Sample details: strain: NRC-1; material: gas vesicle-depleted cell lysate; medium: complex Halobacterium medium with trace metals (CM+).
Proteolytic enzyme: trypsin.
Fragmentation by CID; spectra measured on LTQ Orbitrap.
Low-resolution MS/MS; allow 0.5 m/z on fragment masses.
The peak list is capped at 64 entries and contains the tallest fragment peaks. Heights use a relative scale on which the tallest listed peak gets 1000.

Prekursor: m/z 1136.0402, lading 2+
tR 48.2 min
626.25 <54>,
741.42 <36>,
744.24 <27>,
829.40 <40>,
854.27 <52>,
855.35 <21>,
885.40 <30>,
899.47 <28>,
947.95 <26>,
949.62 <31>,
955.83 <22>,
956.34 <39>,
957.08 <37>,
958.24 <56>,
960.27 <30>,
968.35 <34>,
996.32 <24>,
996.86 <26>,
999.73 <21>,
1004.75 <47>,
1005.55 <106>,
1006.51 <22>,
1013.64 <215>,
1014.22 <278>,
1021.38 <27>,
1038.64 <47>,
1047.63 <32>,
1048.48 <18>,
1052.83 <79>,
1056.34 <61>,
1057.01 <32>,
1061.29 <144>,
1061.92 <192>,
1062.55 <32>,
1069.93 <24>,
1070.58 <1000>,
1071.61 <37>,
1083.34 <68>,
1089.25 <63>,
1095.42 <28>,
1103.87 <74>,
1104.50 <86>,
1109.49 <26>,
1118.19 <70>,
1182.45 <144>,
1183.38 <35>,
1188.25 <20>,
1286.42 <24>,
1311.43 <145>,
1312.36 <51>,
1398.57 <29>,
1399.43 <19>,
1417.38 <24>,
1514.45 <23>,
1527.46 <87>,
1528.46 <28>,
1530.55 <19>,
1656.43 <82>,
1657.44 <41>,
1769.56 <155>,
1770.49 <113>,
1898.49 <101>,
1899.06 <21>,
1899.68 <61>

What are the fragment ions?
- 744.24: y6
- 960.27: y8 +SE
- 1089.25: y9 +E
- 1417.38: y12 +NDV
- 1530.55: y13 +I
- 1062.55: y18^2
- 626.25: b5
- 854.27: b7 +DI
- 968.35: b8 +N
- 1083.34: b9 +D
- 1182.45: b10 +V
- 1311.43: b11 +E
- 1398.57: b12 +S
- 1527.46: b13 +E
- 1656.43: b14 +E
- 1769.56: b15 +I
- 1898.49: b16 +E
- 1014.22: b17^2 +Q
- 1070.58: b18^2 +L
- 1286.42: y11-NH3
- 1061.29: b18-H2O^2
- 1183.38: b10 iso1
- 1312.36: b11 iso1
- 1528.46: b13 iso1
- 1657.44: b14 iso1
- 1770.49: b15 iso1

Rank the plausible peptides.
* M[Oxidation]EHLVDINDVESEEIEQLL, probability 99%

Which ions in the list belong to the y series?
y6, y8, y9, y12, y13 and y18.

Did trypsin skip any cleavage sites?
None were missed.